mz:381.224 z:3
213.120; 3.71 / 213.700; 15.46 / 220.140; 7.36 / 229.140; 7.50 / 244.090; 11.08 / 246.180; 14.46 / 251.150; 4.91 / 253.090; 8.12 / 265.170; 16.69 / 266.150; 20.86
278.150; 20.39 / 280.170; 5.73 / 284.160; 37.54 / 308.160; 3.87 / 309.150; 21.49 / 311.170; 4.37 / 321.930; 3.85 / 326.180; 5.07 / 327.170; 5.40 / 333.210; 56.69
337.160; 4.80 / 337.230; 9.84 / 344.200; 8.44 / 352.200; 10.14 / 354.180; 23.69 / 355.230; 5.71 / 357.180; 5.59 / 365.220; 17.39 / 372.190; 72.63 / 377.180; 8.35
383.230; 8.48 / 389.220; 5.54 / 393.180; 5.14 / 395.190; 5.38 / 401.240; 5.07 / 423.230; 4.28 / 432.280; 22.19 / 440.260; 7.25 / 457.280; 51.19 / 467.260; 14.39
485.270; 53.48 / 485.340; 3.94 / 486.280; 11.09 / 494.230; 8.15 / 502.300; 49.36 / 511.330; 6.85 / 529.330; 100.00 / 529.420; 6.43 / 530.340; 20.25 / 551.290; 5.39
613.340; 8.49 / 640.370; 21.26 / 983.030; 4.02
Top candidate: KGGEIQPVSVK
Assignment confidence: 99%
PTMs: none | Calculated monoisotopic mass: 1140.6503 Da | Cleavages seen: 6 of 10 | Termini: one end was not made by the enzyme
Matched peaks: int GGE (244.09) | y2 (246.18) | y5^2 (265.17) | int PVS-H2O (266.15) | int PVS (284.16) | y3 (333.21) | b4-H2O (354.18) | b4 (372.19) | int PVSV (383.23) | y4 (432.28) | b5-H2O (467.26) | b5 (485.27) | y5-H2O (511.33) | y5 (529.33) | y6-NH3 (640.37)

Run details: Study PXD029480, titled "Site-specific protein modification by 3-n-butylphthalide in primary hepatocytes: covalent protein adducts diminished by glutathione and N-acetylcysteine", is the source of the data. The biological material was derived from Rattus norvegicus. The study compares the hepatotoxicity of 3-n-butylphthalide and its major metabolites in primary human and rat hepatocytes, and maps covalent protein adducts formed by the reactive metabolite 3-OH-NBP. It also tests whether glutathione or N-acetylcysteine reduces these adducts. The single deposited run appears to be a control sample from rat hepatocytes. Primary rat hepatocyte proteins digested and analysed by LC-MS/MS on a Q Exactive HF-X to identify 3-OH-NBP-modified Cys, Lys and Ser sites. The peptides result from digestion with trypsin. Spectrometer: Q Exactive HF-X.